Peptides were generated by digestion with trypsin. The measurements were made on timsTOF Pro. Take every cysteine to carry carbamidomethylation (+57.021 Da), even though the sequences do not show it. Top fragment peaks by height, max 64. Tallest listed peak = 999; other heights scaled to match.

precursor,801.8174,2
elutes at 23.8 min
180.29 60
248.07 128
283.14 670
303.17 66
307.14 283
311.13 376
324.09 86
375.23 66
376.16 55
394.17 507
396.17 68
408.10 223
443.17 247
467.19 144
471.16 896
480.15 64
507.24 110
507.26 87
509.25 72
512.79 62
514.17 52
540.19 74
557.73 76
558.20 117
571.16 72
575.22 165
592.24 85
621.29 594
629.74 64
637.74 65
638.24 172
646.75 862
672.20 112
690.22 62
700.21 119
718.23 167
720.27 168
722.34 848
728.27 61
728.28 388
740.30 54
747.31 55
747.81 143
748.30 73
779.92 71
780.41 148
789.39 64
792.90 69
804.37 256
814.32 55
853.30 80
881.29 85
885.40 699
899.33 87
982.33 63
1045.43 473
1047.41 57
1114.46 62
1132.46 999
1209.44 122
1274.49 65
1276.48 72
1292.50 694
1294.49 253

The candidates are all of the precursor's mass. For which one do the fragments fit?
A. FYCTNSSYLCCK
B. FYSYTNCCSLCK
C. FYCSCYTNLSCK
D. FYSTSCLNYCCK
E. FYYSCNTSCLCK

Choice C, FYCSCYTNLSCK. Per candidate, the matched b and y ions number 7 for A, 6 for B, 17 for C, 5 for D and 5 for E.

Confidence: confident, 99%
Marked peaks:
mz,ion
248.07,internal CS
283.14,a2
307.14,y2
311.13,b2
376.16,y3-H2O
394.17,y3
408.10,internal CSC
443.17,a3
471.16,b3
507.26,y4
540.19,b4-H2O
557.73,y9-H2O²⁺
558.20,b4
571.16,internal YCSC
621.29,y5
637.74,y10-H2O²⁺
638.24,y10-NH3²⁺
646.75,y10²⁺
700.21,b5-H2O
718.23,b5
722.34,y6
728.28,y11²⁺
881.29,b6
885.40,y7
982.33,b7
1045.43,y8
1114.46,y9-H2O
1132.46,y9
1209.44,b9
1274.49,y10-H2O
1292.50,y10